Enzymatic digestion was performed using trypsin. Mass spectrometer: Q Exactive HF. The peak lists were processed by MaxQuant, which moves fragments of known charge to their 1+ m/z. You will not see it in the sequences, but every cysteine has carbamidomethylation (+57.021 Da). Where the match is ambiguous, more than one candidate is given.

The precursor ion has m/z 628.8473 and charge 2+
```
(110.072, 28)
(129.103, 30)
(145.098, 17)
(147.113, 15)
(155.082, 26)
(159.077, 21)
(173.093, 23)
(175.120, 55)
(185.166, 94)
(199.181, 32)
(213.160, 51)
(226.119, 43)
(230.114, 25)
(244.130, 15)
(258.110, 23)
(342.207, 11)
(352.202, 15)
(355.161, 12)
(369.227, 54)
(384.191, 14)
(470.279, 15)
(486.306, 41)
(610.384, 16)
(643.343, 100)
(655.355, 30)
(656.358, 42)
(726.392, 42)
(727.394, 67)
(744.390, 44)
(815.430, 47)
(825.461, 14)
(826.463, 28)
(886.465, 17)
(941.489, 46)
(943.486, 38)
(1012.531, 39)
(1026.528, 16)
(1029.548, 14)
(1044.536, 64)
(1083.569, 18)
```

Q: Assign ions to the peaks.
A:
147.11: y1 +K
643.34: y6
744.39: y7 +T
815.43: y8 +A
886.47: y9 +A
943.49: y10 +G
1044.54: y11 +T
213.16: b2 +VL
129.10: y1-H2O
1026.53: y11-H2O
185.17: a2
226.12: AAT-H2O internal
230.11: TGA internal
244.13: AAT internal
355.16: PEQ internal

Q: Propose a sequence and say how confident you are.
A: VLTGAATPEQAAK - 99%

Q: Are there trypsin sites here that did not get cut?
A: No missed cleavages.

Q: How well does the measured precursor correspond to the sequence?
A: The calculated m/z comes out at 628.8459, for an error of +2.3 ppm.

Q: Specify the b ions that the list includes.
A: b2.

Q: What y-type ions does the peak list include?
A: y1, y6, y7, y8, y9, y10 and y11.